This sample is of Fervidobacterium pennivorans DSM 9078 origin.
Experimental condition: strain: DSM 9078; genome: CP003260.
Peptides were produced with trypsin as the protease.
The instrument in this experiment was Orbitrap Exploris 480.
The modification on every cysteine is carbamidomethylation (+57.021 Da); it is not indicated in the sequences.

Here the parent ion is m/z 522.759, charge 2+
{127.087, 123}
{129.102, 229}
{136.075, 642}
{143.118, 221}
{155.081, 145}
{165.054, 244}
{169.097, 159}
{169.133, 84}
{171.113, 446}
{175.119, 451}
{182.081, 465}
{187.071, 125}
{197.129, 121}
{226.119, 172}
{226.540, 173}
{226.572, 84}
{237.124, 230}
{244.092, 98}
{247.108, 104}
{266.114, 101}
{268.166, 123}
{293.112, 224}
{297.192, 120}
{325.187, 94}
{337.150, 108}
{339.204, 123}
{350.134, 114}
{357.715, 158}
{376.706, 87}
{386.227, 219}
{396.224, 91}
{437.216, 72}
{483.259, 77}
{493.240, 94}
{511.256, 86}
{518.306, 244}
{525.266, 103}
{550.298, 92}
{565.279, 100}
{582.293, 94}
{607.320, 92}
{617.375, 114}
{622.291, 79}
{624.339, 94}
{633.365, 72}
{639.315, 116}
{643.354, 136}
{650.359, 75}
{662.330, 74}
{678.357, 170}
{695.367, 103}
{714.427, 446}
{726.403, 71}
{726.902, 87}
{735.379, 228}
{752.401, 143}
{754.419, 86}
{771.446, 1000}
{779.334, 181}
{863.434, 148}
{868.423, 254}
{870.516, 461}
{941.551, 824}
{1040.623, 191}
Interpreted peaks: 182.081: y1 +Y; 171.113: b2 +LG; 550.298: b5 +LHE; 607.320: b6 +G; 678.357: b7 +A; 735.379: b8 +G; 863.434: b9 +Q; 293.112: y2-NH3; 350.134: y3-NH3; 143.118: a2; 650.359: a7; 437.216: internal GLHE; 136.075: imm. Y
Candidates, best first:
  LGLHEGAGQY | very high, 99%
PTMs: none
Formula: C46H69N13O15
Calculated mass: 1043.5036 Da
Share of listed intensity explained: 25%
Bond coverage: 6 of 9
Protein match: Iron-only hydrogenase system regulator (Ferpe_0286, H9UA84)
Position in protein: 40-49
Taxon: Fervidobacterium pennivorans
Termini: one end was not made by the enzyme
Residues the ladder does not order: L1-G2, L3-E5